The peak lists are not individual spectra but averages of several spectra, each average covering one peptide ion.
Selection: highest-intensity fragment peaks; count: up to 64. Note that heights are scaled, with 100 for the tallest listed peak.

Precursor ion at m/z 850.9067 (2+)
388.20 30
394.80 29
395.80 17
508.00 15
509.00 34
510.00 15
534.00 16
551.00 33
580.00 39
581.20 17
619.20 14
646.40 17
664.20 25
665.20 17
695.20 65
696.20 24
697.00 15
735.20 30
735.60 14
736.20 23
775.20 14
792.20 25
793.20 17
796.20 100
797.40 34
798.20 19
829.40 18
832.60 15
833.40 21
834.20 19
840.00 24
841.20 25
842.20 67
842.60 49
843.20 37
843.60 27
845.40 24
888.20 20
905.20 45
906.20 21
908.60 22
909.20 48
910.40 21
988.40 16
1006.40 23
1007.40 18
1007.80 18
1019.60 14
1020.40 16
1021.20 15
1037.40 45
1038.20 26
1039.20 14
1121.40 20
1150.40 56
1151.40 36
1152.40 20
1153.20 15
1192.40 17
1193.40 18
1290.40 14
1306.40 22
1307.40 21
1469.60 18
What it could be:
1. C[+57.0215]AYGVLQITDANYGR (0.99)
Molecular formula: C73H113N21O24S
Intensity explained: 53%
Bonds covered: 8 of 14
Order taken from the database: C1-A2, Y3-V5, N12-R15
Peak identities:
y7 796.20
y6 695.20
y10 1150.40
parent-NH3(2+) 842.60
y8 909.20
b8 905.20
y9 1037.40
y5 580.00
y10+i 1151.40
y4 509.00
b5 551.00
y13(2+) 735.20
b3 or y3 394.80
b7 792.20
b6 664.20
y6+i 696.20
b9 1006.40
b12 or y12 1306.40
b8+i 906.20
b10 1121.40
b8-NH3 888.20
b9+i 1007.40
y13 or b13 1469.60
b11 1192.40
b9-H2O 988.40
y4+i 510.00
b7-NH3 775.20

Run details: The sample was prepared from Danio rerio. Fragmentation technique: CID. The fragment scans are low resolution (about ±0.5 m/z).